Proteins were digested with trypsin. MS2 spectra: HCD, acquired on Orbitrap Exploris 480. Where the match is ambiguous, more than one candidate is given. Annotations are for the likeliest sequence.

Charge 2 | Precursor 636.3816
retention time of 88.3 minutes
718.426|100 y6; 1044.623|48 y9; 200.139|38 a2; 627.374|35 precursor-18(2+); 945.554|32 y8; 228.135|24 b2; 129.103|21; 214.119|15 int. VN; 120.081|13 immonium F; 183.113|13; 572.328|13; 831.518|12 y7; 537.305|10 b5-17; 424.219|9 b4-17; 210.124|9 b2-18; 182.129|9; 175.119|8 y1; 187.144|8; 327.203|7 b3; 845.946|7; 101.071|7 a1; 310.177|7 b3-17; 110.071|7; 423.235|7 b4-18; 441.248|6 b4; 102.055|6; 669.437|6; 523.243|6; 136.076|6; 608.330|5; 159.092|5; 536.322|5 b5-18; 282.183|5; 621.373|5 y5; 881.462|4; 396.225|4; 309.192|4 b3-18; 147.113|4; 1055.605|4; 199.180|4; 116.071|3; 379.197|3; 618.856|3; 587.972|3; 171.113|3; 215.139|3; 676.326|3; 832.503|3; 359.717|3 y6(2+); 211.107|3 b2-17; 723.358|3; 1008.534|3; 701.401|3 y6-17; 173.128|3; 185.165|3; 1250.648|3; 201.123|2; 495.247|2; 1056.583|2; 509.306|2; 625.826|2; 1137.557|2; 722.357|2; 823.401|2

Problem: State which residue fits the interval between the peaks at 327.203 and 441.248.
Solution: The difference is 114.045, which corresponds to asparagine (N), residue mass 114.043.

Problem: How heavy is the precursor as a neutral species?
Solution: Using (m/z − 1.00728) × 2, the mass is 1270.749 Da.

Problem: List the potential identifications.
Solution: {"QVVNIPSFLVR": "99%"}